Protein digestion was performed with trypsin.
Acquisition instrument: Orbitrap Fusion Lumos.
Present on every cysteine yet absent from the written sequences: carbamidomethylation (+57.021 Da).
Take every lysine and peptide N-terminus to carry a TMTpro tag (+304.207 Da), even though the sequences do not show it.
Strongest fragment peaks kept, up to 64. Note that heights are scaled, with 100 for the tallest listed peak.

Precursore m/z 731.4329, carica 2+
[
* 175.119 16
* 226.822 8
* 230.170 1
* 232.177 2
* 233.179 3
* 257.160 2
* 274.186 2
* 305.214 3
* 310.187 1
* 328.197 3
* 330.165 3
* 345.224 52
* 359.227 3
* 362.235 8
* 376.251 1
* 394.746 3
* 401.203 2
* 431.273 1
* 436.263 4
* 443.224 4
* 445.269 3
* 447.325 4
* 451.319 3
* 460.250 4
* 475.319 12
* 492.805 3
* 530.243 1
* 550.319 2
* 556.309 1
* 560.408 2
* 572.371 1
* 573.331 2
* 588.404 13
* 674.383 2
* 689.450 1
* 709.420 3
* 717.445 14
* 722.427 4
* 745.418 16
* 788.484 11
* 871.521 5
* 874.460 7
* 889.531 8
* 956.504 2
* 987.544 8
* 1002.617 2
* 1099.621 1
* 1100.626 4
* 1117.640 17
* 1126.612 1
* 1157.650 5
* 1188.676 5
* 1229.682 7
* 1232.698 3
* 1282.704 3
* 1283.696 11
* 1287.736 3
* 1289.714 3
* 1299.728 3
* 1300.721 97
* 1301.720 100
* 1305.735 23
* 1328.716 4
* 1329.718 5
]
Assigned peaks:
175.12,y1 +R
274.19,y2 +V
345.22,y3 +A
460.25,y4 +D
573.33,y5 +L
674.38,y6 +T
745.42,y7 +A
874.46,y8 +E
987.54,y9 +I
1100.63,y10 +L
362.24,b1 +G
475.32,b2 +L
588.40,b3 +I
717.45,b4 +E
788.48,b5 +A
889.53,b6 +T
1002.62,b7 +L
1117.64,b8 +D
1188.68,b9 +A
1287.74,b10 +V
257.16,y2-NH3
328.20,y3-NH3
443.22,y4-NH3
556.31,y5-NH3
871.52,b6-H2O
1099.62,b8-H2O
447.33,a2
560.41,a3
689.45,a4
722.43,p-H2O++
330.17,internal TLD
401.20,internal ATLD
305.21,cleaved tag
What it could be:
* GLIEATLDAVR: 99%
Formula: C58[13C]7H113N15[15N]2O20; Monoisotopic mass: 1460.8523 Da; Mass error: -0.7 ppm; Bond coverage: 10 of 10; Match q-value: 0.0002